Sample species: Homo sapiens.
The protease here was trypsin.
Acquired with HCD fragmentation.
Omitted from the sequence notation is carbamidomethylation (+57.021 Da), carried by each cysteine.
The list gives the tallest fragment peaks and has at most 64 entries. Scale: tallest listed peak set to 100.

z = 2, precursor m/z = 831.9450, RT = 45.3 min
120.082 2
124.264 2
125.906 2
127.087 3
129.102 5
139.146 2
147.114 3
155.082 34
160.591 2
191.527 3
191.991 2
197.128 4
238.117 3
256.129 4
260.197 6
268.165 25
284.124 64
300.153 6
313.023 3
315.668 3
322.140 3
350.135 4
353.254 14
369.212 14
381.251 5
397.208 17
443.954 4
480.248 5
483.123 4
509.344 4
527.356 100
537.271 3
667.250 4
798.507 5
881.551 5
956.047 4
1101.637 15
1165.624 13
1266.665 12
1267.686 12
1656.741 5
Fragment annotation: a2+ 127.09, y1-H2O+ 129.10, y1+ 147.11, b2+ 155.08, internal VP 197.13, a3+ 256.13, y2+ 260.20, internal PGL 268.17, b3+ 284.12, internal GEI 300.15, internal TGY 322.14, a4+ 369.21, internal PGLL 381.25, b4+ 397.21, b5-H2O+ 480.25, y5+ 527.36, b6-H2O+ 537.27, y8+ 798.51, y9-CH4SO+ 881.55, y11-CH4SO+ 1101.64, y11+ 1165.62, y12+ 1266.67
Candidates:
* PGEITGYM(ox)ATVPGLLK 99%
Mods: oxidation on M8
Elemental formula: C75H123N17O23S
Precursor error: +3.4 ppm
Source protein: Myeloid-associated differentiation marker (MYADM, Q96S97)
Residues: 162-177